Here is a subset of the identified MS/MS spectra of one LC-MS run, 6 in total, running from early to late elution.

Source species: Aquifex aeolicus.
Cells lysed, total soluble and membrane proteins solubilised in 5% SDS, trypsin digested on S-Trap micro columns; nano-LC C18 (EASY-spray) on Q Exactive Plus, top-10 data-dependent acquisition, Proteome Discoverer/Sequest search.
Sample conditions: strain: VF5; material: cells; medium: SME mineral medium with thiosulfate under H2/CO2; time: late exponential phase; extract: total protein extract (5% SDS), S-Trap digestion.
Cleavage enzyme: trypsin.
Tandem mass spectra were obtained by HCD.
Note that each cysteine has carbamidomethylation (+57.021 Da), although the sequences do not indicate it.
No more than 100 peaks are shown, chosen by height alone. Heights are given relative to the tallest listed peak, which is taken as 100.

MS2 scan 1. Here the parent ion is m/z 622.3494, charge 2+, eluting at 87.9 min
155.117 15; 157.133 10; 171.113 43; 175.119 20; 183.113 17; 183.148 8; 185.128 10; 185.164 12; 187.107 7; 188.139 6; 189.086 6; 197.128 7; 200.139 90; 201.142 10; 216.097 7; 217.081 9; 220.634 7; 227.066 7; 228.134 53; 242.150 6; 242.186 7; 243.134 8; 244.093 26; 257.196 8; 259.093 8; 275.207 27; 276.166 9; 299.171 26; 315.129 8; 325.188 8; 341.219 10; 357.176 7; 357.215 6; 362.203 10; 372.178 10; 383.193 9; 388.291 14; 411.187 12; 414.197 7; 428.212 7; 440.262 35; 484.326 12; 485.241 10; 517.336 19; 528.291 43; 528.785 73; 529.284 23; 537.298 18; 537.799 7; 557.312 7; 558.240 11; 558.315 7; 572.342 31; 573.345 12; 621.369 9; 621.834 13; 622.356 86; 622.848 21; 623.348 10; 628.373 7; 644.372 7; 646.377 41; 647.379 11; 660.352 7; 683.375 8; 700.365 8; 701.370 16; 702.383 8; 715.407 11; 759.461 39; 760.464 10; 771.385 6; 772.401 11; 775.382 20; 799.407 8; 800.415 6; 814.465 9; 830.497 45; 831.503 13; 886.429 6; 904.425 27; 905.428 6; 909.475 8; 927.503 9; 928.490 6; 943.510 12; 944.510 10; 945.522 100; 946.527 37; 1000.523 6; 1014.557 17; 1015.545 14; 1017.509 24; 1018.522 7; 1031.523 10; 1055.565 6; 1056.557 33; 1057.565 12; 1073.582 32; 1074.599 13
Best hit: GLQDAIEEIKK, high
Modified residues: none
Intensity explained: 47%
Precursor neutral mass: 1242.684 Da
Fragment matches: 157.133 = internal AI-CO, 171.113 = b2+, 185.128 = internal AI, 216.097 = internal QD-CO, 242.150 = internal LQ, 242.186 = internal IK, 243.134 = internal IE, 244.093 = internal QD, 257.196 = y2-H2O+, 259.093 = internal EE, 275.207 = y2+, 299.171 = b3+, 315.129 = internal QDA, 357.176 = internal LQD, 372.178 = internal IEE, 388.291 = y3+, 414.197 = b4+, 517.336 = y4+, 528.291 = y9-H2O++, 528.785 = y9-NH3++, 529.284 = y9-NH3++ M+1, 537.298 = y9++, 537.799 = y9++ M+1, 628.373 = y5-H2O+, 646.377 = y5+, 647.379 = y5+ M+1, 759.461 = y6+, 760.464 = y6+ M+1, 830.497 = y7+, 831.503 = y7+ M+1, 928.490 = y8-NH3+, 945.522 = y8+, 946.527 = y8+ M+1, 1055.565 = y9-H2O+, 1056.557 = y9-NH3+, 1057.565 = y9-NH3+ M+1, 1073.582 = y9+
Looks chimeric with: NLAELEPINTK (2+, m/z 621.34): 228.134 = b2+, 362.203 = y3+, 428.212 = b4+, 572.342 = y5+, 814.465 = y7+, 943.510 = y8+

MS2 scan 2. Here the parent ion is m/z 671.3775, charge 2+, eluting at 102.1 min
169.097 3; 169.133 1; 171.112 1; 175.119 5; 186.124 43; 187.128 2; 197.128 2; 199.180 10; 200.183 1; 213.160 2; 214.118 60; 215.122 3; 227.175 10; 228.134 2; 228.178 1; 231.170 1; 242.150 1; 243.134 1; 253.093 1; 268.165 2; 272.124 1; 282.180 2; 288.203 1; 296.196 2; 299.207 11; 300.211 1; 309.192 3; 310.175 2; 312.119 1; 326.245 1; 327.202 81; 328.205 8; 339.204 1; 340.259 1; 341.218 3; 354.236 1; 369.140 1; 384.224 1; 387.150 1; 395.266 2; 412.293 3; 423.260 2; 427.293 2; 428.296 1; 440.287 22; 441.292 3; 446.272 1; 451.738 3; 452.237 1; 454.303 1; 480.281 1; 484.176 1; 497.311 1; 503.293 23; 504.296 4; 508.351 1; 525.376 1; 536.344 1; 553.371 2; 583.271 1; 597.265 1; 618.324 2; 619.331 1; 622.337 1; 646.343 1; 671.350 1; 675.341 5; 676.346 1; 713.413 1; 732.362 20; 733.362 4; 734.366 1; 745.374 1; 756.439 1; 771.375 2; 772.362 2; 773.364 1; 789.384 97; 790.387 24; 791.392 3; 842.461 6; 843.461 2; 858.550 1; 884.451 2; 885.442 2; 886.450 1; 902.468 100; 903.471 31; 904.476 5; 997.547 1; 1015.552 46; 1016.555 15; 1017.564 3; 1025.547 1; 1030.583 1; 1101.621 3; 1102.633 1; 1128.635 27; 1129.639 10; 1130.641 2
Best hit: NVLIIGGGDGGTLR, high
Modified residues: none
Intensity explained: 93%
Precursor neutral mass: 1340.740 Da
Fragment matches: 171.112 = internal IG, 175.119 = y1+, 186.124 = a2+, 187.128 = a2+ M+1, 199.180 = internal LI-CO, 200.183 = internal LI-CO M+1, 213.160 = internal VL, 214.118 = b2+, 215.122 = b2+ M+1, 227.175 = internal LI, 228.134 = internal IGG, 228.178 = internal LI M+1, 288.203 = y2+, 299.207 = a3+, 300.211 = a3+ M+1, 309.192 = b3-H2O+, 310.175 = b3-NH3+, 326.245 = internal VLI, 327.202 = b3+, 328.205 = b3+ M+1, 340.259 = internal LII, 341.218 = internal IIGG, 412.293 = a4+, 423.260 = b4-NH3+, 440.287 = b4+, 441.292 = b4+ M+1, 446.272 = y4+, 451.738 = y10++, 452.237 = y10++ M+1, 503.293 = y5+, 504.296 = y5+ M+1, 525.376 = a5+, 536.344 = b5-NH3+, 553.371 = b5+, 618.324 = y6+, 619.331 = y6+ M+1, 675.341 = y7+, 676.346 = y7+ M+1, 732.362 = y8+, 733.362 = y8+ M+1, 734.366 = y8+ M+2, 771.375 = y9-H2O+, 772.362 = y9-NH3+, 773.364 = y9-NH3+ M+1, 789.384 = y9+, 790.387 = y9+ M+1, 791.392 = y9+ M+2, 884.451 = y10-H2O+, 885.442 = y10-NH3+, 886.450 = y10-NH3+ M+1, 902.468 = y10+, 903.471 = y10+ M+1, 904.476 = y10+ M+2, 997.547 = y11-H2O+, 1015.552 = y11+, 1016.555 = y11+ M+1, 1017.564 = y11+ M+2, 1128.635 = y12+, 1129.639 = y12+ M+1, 1130.641 = y12+ M+2

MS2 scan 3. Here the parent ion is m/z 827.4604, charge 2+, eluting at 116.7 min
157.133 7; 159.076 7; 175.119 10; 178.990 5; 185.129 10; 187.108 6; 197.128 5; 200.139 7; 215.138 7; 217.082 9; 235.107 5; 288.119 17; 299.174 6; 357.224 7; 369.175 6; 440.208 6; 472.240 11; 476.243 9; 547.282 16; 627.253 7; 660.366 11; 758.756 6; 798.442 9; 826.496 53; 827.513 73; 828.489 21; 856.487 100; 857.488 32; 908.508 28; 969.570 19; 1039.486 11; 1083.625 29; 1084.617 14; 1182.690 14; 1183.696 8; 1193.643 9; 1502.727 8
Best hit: AISEAVNIPVIASGGAGK, fairly high
Modified residues: none
Intensity explained: 53%
Precursor neutral mass: 1652.906 Da
Fragment matches: 157.133 = a2+, 159.076 = internal AS, 185.129 = b2+, 187.108 = y2-NH3+, 197.128 = internal PV, 217.082 = internal SE, 288.119 = internal SEA, 472.240 = b5+, 476.243 = y6+, 547.282 = y7+, 660.366 = y8+, 798.442 = b8+, 856.487 = y10+, 857.488 = y10+ M+1, 969.570 = y11+, 1083.625 = y12+, 1182.690 = y13+, 1183.696 = y13+ M+1

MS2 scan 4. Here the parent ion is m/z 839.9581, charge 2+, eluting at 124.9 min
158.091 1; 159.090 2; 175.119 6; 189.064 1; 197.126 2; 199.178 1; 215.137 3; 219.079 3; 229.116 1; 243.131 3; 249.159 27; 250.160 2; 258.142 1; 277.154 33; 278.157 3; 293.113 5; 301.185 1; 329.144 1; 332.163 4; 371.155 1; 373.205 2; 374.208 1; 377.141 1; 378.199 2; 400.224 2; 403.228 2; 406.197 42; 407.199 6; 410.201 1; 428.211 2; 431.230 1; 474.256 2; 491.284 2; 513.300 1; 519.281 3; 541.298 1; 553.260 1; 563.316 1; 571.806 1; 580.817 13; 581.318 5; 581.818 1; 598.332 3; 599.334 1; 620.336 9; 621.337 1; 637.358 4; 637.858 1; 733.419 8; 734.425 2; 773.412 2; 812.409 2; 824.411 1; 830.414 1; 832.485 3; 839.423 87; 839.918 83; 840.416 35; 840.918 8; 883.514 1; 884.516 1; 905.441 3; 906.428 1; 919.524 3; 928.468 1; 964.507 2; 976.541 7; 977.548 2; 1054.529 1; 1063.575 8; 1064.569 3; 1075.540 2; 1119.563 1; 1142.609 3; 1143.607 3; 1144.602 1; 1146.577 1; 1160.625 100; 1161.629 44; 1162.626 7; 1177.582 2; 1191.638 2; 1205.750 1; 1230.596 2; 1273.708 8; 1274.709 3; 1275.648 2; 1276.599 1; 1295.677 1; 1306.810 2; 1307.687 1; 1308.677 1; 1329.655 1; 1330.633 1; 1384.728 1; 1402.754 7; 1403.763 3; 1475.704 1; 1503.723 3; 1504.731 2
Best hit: LYELPSGSVIGTSSLR, high
Modified residues: none
Intensity explained: 57%
Precursor neutral mass: 1677.902 Da
Fragment matches: 158.091 = y1-NH3+, 175.119 = y1+, 249.159 = a2+, 250.160 = a2+ M+1, 277.154 = b2+, 278.157 = b2+ M+1, 293.113 = internal YE, 329.144 = internal PSGS, 378.199 = a3+, 406.197 = b3+, 407.199 = b3+ M+1, 428.211 = internal PSGSV, 491.284 = a4+, 519.281 = b4+, 541.298 = internal PSGSVI, 563.316 = y5+, 571.806 = y12-H2O++, 580.817 = y12++, 581.318 = y12++ M+1, 581.818 = y12++ M+2, 620.336 = y6+, 621.337 = y6+ M+1, 637.358 = y13++, 637.858 = y13++ M+1, 733.419 = y7+, 734.425 = y7+ M+1, 832.485 = y8+, 919.524 = y9+, 928.468 = b9-H2O+, 976.541 = y10+, 977.548 = y10+ M+1, 1063.575 = y11+, 1064.569 = y11+ M+1, 1142.609 = y12-H2O+, 1143.607 = y12-H2O+ M+1, 1144.602 = y12-H2O+ M+2, 1160.625 = y12+, 1161.629 = y12+ M+1, 1162.626 = y12+ M+2, 1273.708 = y13+, 1274.709 = y13+ M+1, 1402.754 = y14+, 1403.763 = y14+ M+1

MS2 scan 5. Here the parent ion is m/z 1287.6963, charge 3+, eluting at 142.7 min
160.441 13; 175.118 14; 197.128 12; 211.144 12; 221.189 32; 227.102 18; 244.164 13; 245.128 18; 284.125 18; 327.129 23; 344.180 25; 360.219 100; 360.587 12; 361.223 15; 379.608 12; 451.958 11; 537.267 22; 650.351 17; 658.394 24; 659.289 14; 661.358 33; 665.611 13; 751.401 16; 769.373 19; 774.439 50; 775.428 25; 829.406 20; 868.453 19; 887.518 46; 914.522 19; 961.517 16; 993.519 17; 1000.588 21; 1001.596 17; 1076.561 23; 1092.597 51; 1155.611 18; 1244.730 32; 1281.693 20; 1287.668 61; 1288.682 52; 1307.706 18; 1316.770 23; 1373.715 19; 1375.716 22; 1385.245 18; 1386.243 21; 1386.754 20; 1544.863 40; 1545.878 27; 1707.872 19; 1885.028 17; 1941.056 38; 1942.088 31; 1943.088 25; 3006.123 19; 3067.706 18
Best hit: TLEVPDNPIIPFIEGDGIGPEITQAMLLIINTAVEK, fairly high
Modified residues: none
Intensity explained: 41%
Precursor neutral mass: 3860.067 Da
Fragment matches: 197.128 = b2-H2O+, 284.125 = internal GPE, 327.129 = internal PDN, 344.180 = b3+, 537.267 = internal PDNPI, 650.351 = internal PDNPII, 658.394 = y12++, 661.358 = y6+, 769.373 = b7+, 774.439 = y7+, 887.518 = y8+, 961.517 = b9-H2O+, 1000.588 = y9+, 1001.596 = y9+ M+1, 1092.597 = b10+, 1244.730 = y11+, 1281.693 = precursor-H2O+++, 1385.245 = y26++, 1544.863 = y14+, 1545.878 = y14+ M+1, 1941.056 = y18+

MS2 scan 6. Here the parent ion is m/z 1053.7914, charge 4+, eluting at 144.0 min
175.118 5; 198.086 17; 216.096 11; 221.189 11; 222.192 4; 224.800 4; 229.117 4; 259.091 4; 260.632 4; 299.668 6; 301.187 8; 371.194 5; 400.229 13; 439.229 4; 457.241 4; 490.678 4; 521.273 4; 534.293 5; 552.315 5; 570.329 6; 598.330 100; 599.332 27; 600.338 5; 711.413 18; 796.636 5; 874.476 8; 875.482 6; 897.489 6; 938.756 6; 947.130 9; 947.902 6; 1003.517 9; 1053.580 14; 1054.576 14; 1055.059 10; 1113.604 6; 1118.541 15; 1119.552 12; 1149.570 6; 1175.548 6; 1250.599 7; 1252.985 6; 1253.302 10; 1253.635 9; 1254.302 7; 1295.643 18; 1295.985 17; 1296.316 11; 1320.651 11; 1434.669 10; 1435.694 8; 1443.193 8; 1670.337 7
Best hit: GSALGALQELEQNSPGKWVESIKELLNAMDEYIPTPQR, fairly high
Modified residues: none
Intensity explained: 53%
Precursor neutral mass: 4211.136 Da
Fragment matches: 175.118 = y1+, 198.086 = b3-H2O+, 216.096 = b3+, 229.117 = internal VE, 299.668 = y5++, 371.194 = internal LQE, 400.229 = y3+, 439.229 = b6-H2O+, 457.241 = b6+, 552.315 = b7-H2O+, 570.329 = b7+, 598.330 = y5+, 599.332 = y5+ M+1, 600.338 = y5+ M+2, 711.413 = y6+, 874.476 = y7+, 875.482 = y7+ M+1, 1003.517 = y8+, 1118.541 = y9+, 1119.552 = y9+ M+1, 1434.669 = y12+